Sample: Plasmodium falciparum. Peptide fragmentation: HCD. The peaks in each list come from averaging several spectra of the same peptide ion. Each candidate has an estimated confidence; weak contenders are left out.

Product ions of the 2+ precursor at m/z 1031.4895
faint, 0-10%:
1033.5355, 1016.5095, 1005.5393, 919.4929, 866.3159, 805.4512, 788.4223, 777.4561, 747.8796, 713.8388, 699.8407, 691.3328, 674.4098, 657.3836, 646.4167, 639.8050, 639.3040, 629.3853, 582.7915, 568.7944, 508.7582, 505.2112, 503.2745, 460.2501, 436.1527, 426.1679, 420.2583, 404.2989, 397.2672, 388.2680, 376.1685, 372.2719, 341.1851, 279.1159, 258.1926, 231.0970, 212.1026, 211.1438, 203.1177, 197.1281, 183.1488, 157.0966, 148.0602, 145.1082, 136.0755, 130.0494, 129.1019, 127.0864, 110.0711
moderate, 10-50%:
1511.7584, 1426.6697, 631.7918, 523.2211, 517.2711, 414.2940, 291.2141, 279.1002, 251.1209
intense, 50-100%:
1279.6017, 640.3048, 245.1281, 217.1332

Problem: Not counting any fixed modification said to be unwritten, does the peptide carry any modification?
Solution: Yes, it bears an iTRAQ 4-plex tag on the N-terminus.

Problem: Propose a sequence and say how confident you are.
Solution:
- [+144.1021]-LRPYMNNMDFIPFME: 0.99

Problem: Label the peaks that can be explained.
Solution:
130.05,y(1)-18
136.08,immonium Y
145.11,tag ion
148.06,y(1)
183.15,int(IP-28)
211.14,int(IP)
217.13,int(PF-28)
245.13,int(PF)
251.12,int(FM-28)
258.19,b(1)
279.10,y(2)
279.12,int(FM)
376.17,int(PFM)
397.27,b(2)-17
414.29,b(2)
426.17,y(3)
505.21,y(4)-18
508.76,b(7)-17^2
517.27,b(7)^2
523.22,y(4)
582.79,b(8)^2
631.79,b(9)-17^2
640.30,b(9)^2
646.42,a(4)
657.38,b(4)-17
674.41,b(4)
713.84,b(10)^2
777.46,a(5)
788.42,b(5)-17
805.45,b(5)
919.49,b(6)
1005.54,a(7)
1016.51,b(7)-17
1033.54,b(7)
1279.60,b(9)
1426.67,b(10)

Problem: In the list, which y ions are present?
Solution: y1, y2, y3 and y4.

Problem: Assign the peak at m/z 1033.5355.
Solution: m/z 1033.5355, ion b(7), the first 7 residues (LRPYMNN), charge 1+.

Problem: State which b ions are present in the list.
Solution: b1, b2, b4, b5, b6, b7, b8, b9 and b10.